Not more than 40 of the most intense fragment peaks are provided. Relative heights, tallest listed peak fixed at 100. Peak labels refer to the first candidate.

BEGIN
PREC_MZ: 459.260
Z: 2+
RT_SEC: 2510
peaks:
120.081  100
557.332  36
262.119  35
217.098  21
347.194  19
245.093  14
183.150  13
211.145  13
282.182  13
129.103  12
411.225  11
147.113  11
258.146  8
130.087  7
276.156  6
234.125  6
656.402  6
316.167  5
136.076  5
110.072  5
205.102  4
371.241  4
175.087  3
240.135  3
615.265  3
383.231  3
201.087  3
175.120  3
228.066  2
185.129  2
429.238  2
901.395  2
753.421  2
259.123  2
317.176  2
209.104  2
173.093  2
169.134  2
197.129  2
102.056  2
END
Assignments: 147.113 [y1 +K], 276.156 [y2 +E], 347.194 [y3 +A], 557.332 [y5 +PL], 656.402 [y6 +V], 262.119 [b2 +FN], 129.103 [y1-H2O], 130.087 [y1-NH3], 258.146 [y2-H2O], 753.421 [y7-NH3], 245.093 [b2-NH3], 234.125 [a2], 169.134 [internal VP-CO], 173.093 [internal AE-CO], 183.150 [internal PL-CO], 185.129 [internal LA], 197.129 [internal VP], 201.087 [internal AE], 211.145 [internal PL], 282.182 [internal PLA], 411.225 [internal PLAE], 102.056 [Imm-E], 120.081 [Imm-F]
Best candidate: FNVPLAEK
Probability: 99%
Mods: none; Chemical formula: C43H68N10O12; Calculated monoisotopic mass: 916.5018 Da; Intensity explained: 82%; Backbone bonds with an ion: 5 of 7; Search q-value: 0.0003; Precursor neutral mass: 916.505 Da

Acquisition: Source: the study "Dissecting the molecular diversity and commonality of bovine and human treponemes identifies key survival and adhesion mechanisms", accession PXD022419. Proteolytic enzyme: trypsin. Measured on Q Exactive.